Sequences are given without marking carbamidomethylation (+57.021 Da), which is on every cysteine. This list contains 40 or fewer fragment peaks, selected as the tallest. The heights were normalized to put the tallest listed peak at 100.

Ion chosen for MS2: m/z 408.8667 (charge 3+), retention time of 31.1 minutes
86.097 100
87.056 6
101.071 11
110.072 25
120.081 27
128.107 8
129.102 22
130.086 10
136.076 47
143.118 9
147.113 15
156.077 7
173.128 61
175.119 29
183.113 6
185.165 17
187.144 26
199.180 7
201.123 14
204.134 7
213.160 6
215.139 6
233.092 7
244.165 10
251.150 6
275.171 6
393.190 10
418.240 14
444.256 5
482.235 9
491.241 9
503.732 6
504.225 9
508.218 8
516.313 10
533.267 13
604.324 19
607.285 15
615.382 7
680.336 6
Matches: {"SLQDTFDKDR": "confident"}
Mods: none; Molecular formula: C51H81N15O20; Intensity explained: 46%; Bond coverage: 5 of 9; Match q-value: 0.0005; Measured neutral mass: 1223.578 Da; Cleavage: one end was not made by the enzyme; Stretches of unproven order: S1-L2, Q3-T5, K8-D9
Fragment annotation:
- 86.097: L/I immonium
- 101.071: Q immonium
- 120.081: F immonium
- 173.128: a2
- 175.119: y1
- 183.113: b2-H2O
- 201.123: b2
- 418.240: y3
- 503.732: y8-H2O++
- 504.225: y8-NH3++
- 533.267: y4
- 680.336: y5

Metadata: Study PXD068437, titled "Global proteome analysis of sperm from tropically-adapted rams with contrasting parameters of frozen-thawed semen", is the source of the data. Sample from Ovis aries. The digest was prepared with trypsin. Instrument of acquisition: Q Exactive Plus.